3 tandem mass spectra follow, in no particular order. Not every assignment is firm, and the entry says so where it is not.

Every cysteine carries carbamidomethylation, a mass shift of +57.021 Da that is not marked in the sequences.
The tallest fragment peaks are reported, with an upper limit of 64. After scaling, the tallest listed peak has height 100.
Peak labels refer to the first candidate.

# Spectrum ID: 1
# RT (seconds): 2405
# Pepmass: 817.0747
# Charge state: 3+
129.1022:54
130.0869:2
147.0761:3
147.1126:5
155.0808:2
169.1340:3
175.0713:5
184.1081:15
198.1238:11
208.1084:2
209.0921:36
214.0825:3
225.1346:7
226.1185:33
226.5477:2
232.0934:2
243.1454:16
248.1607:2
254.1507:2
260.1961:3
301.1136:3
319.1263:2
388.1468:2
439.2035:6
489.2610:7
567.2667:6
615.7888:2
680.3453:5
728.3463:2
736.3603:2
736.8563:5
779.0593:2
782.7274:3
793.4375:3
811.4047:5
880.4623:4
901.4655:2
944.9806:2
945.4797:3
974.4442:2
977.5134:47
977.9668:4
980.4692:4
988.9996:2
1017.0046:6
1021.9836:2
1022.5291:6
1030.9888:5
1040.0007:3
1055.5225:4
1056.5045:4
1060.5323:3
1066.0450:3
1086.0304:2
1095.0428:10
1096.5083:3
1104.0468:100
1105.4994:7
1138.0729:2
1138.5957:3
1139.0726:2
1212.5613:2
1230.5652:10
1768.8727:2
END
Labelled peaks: no assignments
Sequences that fit: no peptide assigned

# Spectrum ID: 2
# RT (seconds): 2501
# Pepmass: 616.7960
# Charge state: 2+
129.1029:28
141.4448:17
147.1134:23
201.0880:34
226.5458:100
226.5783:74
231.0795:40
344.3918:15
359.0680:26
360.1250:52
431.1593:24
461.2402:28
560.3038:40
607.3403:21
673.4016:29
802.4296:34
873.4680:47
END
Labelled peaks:
ion	m/z
y1+	147.1134
y4+	461.2402
y5+	560.3038
y7+	802.4296
y8+	873.4680
b2+	231.0795
b3+	360.1250
b4+	431.1593
y1-H2O+	129.1029
int AE	201.0880
Sequences that fit:
  [Formyl]-MAEAELVQEGK (0.90)
PTMs: formylation on the N-terminus
Calculated monoisotopic mass: 1231.5755 Da
Taxon: Homo sapiens

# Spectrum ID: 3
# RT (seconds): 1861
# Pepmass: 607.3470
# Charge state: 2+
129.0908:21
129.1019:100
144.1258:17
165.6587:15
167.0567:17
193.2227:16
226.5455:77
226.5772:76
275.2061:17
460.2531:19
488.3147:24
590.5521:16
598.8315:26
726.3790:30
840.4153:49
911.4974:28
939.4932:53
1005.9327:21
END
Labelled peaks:
ion	m/z
y2+	275.2061
y4+	488.3147
b6+	726.3790
b7+	840.4153
b8+	939.4932
y1-H2O+	129.1019
parent-NH3++	598.8315
Sequences that fit:
  [Formyl]-LRAEIDNVKK (0.35)

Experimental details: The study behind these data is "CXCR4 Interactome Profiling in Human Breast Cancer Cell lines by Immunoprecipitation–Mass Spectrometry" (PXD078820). Biological source: Homo sapiens. The study maps proteins interacting with the chemokine receptor CXCR4 in human breast cancer cell lines by immunoprecipitation–mass spectrometry. CXCR4 pull-downs were done in MDA-MB-231 cells (control, wild-type CXCR4 overexpression, Δ242–248 CXCR4 overexpression) and HCC70 cells (control, wild-type CXCR4 overexpression), each with matched IgG control pull-downs. The sample: material: breast cancer cells; treatment: IgG control immunoprecipitation. Digestion was done with trypsin. Precursors were fragmented using HCD; instrument: Q Exactive HF.